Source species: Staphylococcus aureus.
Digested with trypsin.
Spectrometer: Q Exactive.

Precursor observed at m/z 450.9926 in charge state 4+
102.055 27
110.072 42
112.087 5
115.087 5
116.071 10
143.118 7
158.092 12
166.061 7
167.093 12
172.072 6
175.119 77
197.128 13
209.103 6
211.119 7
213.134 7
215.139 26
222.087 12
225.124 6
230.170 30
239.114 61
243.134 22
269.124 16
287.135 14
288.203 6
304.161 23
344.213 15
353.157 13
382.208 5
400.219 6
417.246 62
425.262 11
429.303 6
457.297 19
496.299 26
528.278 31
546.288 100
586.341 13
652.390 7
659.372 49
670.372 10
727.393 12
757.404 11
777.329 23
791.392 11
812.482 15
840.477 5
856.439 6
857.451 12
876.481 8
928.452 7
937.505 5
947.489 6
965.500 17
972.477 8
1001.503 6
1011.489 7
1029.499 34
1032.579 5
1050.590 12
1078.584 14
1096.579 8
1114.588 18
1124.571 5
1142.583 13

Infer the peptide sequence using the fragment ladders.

For precursor m/z 450.9926 and charge 4+: neutral mass 1799.941 Da.

Reading from the C-terminal end, the y series starts at water plus a proton (19.018):
y1 175.119: +156.101 = R
y2 304.161: +129.042 = E
y3 417.246: +113.085 = L/I
y4 546.288: +129.042 = E
y5 659.372: +113.084 = L/I
From the final y ion to the full peptide (MH+): 1141.58 = residues left unassigned

b ladder as read from the N-terminus, with a proton (1.007) as the base:
b2 239.114: +238.107 = a gap that fits H + T (order open)
b3 353.157: +114.043 = N
b5 857.451: +504.294 = a gap that fits K(+229.16) + M(+15.99) (order open)
b6 972.477: +115.026 = D
b7 1029.499: +57.022 = G
b8 1142.583: +113.084 = L/I

Sequence with mass gaps: [gap 238.107]N[gap 504.294]DGLLELER. I and L are not distinguished.

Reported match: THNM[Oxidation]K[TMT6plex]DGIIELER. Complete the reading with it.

- TH: calculated 238.107, observed 238.107
- M[Oxidation]K[TMT6plex]: calculated 504.293, observed 504.294
Total: 1799.940 Da calculated, 1799.941 Da from the precursor.

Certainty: almost certain, 99%
Fragment ions: y1 +R (175.119), y2 +E (304.161), y3 +L (417.246), y4 +E (546.288), y5 +I (659.372), b2 +TH (239.114), b3 +N (353.157), b5 +M[Oxidation]K[TMT6plex] (857.451), b6 +D (972.477), b7 +G (1029.499), b8 +I (1142.583), y1-NH3 (158.092), y2-NH3 (287.135), y3-NH3 (400.219), y4-H2O (528.278), b7-CH4SO (965.500), b7-H2O (1011.489), b8-CH4SO (1078.584), b8-H2O (1124.571), a2 (211.119), a7 (1001.503), a8 (1114.588), int IE-CO (215.139), int IE-H2O (225.124), int IE (243.134), imm(E) (102.055), imm(H) (110.072), imm(R-NH3) (112.087), whole tag (230.170)